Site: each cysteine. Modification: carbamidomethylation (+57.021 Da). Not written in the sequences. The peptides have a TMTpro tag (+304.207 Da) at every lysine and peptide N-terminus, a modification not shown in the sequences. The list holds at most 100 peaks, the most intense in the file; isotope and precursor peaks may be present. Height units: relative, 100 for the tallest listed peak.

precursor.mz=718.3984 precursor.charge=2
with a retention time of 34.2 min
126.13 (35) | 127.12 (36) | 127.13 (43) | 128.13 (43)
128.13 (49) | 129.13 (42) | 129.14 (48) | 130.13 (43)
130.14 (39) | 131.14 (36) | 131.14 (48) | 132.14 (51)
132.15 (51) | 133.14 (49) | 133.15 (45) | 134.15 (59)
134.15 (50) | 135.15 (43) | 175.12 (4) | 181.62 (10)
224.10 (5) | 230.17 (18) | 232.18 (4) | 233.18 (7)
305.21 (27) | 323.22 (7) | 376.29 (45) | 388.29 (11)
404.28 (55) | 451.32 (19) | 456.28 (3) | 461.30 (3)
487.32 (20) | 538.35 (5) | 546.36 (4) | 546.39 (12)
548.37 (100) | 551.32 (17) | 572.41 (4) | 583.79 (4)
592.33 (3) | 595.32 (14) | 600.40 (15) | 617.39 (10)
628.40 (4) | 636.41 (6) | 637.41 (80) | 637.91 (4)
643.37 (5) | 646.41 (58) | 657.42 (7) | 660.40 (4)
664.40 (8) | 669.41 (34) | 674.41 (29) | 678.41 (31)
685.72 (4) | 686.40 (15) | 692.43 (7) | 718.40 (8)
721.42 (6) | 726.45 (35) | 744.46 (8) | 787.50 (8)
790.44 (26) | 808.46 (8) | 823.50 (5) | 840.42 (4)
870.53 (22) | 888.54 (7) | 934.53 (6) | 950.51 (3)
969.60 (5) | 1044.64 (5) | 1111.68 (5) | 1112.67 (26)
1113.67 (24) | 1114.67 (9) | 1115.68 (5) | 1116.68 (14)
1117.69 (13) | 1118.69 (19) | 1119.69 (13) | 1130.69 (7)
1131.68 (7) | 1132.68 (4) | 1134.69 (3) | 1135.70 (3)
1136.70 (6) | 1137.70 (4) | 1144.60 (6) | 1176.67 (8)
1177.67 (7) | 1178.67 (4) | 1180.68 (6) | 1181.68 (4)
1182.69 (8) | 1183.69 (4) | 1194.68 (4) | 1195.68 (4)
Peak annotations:
451.32  y1 +K
548.37  y2 +P
404.28  b1 +V
551.32  b2 +M(ox)
664.40  b3 +I
721.42  b4 +G
617.39  y3-H3PO4
674.41  y4-H3PO4
787.50  y5-H3PO4
934.53  y6-H3PO4
487.32  b2-CH4SO
600.40  b3-CH4SO
657.42  b4-CH4SO
790.44  b5-H3PO4
376.29  a1
636.41  a3
669.41  prec-H3PO4++
686.40  prec-CH4SO++
718.40  prec++
305.21  whole tag
126.13  tag reporter
127.12  tag reporter
127.13  tag reporter
128.13  tag reporter
128.13  tag reporter
129.13  tag reporter
129.14  tag reporter
130.13  tag reporter
130.14  tag reporter
131.14  tag reporter
131.14  tag reporter
132.14  tag reporter
132.15  tag reporter
133.14  tag reporter
133.15  tag reporter
134.15  tag reporter
134.15  tag reporter
135.15  tag reporter
Top candidate: VM(ox)IGS(ph)PK
Estimated confidence: very strong
Modified residues: oxidation on M2 and phosphorylation on S5
Elemental formula: C48[13C]14H109N10[15N]4O19PS
Calculated mass: 1434.7803 Da
Mass error: +1.4 ppm
Bond coverage: 6 of 6
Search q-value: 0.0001
Taxon: Homo sapiens
Precursor neutral mass: 1434.782 Da

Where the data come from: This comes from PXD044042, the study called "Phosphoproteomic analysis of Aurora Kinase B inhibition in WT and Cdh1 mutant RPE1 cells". Sample source (organism): Homo sapiens. Peptides were produced with trypsin as the protease. The instrument was Orbitrap Eclipse, and the fragmentation method was HCD.